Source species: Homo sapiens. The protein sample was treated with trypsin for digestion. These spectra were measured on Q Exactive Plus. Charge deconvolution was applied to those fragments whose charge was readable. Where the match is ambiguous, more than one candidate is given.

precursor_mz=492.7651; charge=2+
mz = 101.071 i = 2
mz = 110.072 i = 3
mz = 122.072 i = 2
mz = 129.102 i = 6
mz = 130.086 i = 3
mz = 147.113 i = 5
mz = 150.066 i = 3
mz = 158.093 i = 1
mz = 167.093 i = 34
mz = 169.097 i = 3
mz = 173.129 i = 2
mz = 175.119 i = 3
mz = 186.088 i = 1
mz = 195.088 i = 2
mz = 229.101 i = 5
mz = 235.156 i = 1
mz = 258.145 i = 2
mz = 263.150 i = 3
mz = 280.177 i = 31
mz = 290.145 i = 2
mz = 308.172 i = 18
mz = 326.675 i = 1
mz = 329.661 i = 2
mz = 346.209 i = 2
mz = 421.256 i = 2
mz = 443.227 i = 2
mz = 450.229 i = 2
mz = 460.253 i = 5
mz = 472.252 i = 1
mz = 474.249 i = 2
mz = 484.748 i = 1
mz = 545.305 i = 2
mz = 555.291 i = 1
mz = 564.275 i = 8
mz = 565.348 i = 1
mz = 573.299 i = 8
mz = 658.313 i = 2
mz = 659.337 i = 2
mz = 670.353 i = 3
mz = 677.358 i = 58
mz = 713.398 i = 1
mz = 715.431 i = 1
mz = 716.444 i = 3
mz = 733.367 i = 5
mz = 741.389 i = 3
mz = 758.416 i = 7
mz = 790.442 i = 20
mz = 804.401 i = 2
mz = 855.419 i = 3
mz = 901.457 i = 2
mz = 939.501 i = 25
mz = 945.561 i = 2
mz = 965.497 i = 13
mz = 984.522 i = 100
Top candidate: H(+57.02)IINTSSR
Confidence: toss-up
Alternatives: (+57.02)-HIINTSSR (long shot)
The peaks do not settle the modification site.
Source protein: PDZ domain-containing protein 8 (PDZD8, Q8NEN9); Position in protein: 937-944; Observed mass: 983.516 Da
Identified fragments under the best match: 175.119 -> y1 | 450.229 -> y4 | 564.275 -> y5 | 677.358 -> y6 | 790.442 -> y7 | 308.172 -> b2 | 421.256 -> b3 | 158.093 -> y1-NH3 | 167.093 -> a1 | 280.177 -> a2 | 984.522 -> parent | 110.072 -> imm H